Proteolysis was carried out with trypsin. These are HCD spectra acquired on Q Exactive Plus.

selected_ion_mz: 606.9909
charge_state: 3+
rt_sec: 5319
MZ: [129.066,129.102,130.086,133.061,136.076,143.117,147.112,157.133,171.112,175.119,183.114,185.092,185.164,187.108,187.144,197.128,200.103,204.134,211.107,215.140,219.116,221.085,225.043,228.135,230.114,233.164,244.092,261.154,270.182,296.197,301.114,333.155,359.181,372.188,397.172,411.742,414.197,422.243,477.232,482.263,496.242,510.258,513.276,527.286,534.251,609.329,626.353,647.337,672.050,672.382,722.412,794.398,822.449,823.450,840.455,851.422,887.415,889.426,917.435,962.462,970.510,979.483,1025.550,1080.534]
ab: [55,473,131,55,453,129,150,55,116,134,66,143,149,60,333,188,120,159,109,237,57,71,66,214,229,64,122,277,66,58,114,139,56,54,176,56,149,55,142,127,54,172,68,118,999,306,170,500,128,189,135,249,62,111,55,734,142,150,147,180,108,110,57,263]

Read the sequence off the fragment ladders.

Precursor: m/z 606.9909; charge: 3+; neutral mass: 1817.951 Da.

Take water plus a proton (19.018) as the start and read the y series from the C-terminus:
y1 147.112: +128.094 = K
y2 261.154: +114.042 = N
y4 477.232: +216.078 = a gap consistent with D + T, or E + S
y5 534.251: +57.019 = G
y6 647.337: +113.086 = L/I
y7 794.398: +147.061 = F
y8 851.422: +57.024 = G
y9 979.483: +128.061 = Q
y10 1080.534: +101.051 = T
Beyond the last y ion, up to the whole peptide (MH+): 738.42 = an open gap

Series: b; read from: N-terminus; start: a proton (1.007):
b2 228.135: +227.128 = a gap consistent with A + R, or L/I + N, or Q + V
b? 414.197: +186.062 = a gap consistent with W, or A + D, or E + G
b? 527.286: +113.089 = L/I
b? 626.353: +99.067 = V
b? 1025.550: +399.197 = an open gap

The complement of y 1080.534 lies 113.08 from b 626.353: L/I

What the steps support is [gap 227.128][gap 186.062]LVLTQGFLG[gap 216.078]NK; they leave the rest open. Any L could be I.

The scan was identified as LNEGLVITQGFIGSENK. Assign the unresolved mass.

- LN: calculated 227.127, observed 227.128
- EG: calculated 186.064, observed 186.062
- SE: calculated 216.075, observed 216.078
Total: 1817.952 Da calculated, 1817.951 Da from the precursor.

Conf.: very strong
Peak labels: y1-H2O+ at 129.10, y1-NH3+ at 130.09, internal GL-CO at 143.12, y1+ at 147.11, internal GL at 171.11, internal IT-CO at 187.14, internal IT-H2O at 197.13, b2-NH3+ at 211.11, internal IT at 215.14, b2+ at 228.14, y4-H2O++ at 230.11, internal NE at 244.09, y2+ at 261.15, internal GLV at 270.18, internal NEG at 301.11, internal QGF at 333.16, y3-H2O+ at 372.19, b4-NH3+ at 397.17, b4+ at 414.20, y4+ at 477.23, b5-NH3+ at 510.26, b5+ at 527.29, y5+ at 534.25, b6-NH3+ at 609.33, b6+ at 626.35, y6+ at 647.34, b7-NH3+ at 722.41, y7+ at 794.40, b8-NH3+ at 823.45, y8+ at 851.42, y9-NH3+ at 962.46, y9+ at 979.48, b10+ at 1025.55, y10+ at 1080.53